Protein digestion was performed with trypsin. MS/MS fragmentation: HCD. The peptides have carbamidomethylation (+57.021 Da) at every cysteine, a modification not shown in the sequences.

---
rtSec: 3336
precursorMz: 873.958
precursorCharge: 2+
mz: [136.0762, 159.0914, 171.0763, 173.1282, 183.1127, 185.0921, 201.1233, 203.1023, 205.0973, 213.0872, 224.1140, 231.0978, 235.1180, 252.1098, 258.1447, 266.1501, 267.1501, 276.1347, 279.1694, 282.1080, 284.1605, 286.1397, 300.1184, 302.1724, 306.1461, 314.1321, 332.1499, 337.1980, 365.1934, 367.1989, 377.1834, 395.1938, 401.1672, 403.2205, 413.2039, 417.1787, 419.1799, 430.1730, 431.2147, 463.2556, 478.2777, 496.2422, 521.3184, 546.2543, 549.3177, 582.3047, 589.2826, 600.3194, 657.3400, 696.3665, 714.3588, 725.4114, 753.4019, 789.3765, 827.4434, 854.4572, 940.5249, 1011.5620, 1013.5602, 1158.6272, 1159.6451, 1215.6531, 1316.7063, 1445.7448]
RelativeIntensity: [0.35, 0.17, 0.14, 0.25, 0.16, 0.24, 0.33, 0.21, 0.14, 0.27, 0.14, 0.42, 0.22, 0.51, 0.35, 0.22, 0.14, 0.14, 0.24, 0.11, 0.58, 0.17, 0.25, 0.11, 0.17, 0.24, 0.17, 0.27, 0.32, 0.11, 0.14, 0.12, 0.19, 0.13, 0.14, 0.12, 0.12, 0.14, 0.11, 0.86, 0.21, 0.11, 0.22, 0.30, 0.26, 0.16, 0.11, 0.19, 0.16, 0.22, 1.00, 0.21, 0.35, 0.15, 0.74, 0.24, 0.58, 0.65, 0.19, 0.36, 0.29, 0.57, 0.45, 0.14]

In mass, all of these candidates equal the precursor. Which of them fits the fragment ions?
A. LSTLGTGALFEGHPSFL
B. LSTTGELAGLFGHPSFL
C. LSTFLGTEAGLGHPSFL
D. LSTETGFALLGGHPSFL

Candidate D. Matched fragment ions of the b and y series: 7 for A, 10 for B, 8 for C and 16 for D.

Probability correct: 0.99
What each peak is:
m/z 173.1282: a2
m/z 183.1127: b2-H2O
m/z 185.0921: internal PS
m/z 201.1233: b2
m/z 203.1023: internal TE-CO
m/z 205.0973: internal GF
m/z 213.0872: internal TE-H2O
m/z 231.0978: internal TE
m/z 235.1180: internal HP
m/z 252.1098: internal GGH
m/z 276.1347: internal GFA
m/z 279.1694: y2
m/z 284.1605: b3-H2O
m/z 302.1724: b3
m/z 306.1461: internal TGF
m/z 365.1934: internal LGGH
m/z 377.1834: internal TGFA
m/z 403.2205: a4
m/z 413.2039: b4-H2O
m/z 419.1799: internal STET
m/z 431.2147: b4
m/z 463.2556: y4
m/z 582.3047: y5-H2O
m/z 589.2826: b6
m/z 600.3194: y5
m/z 657.3400: y6
m/z 714.3588: y7
m/z 789.3765: b8-H2O
m/z 827.4434: y8
m/z 940.5249: y9
m/z 1011.5620: y10
m/z 1158.6272: y11
m/z 1215.6531: y12
m/z 1316.7063: y13
m/z 1445.7448: y14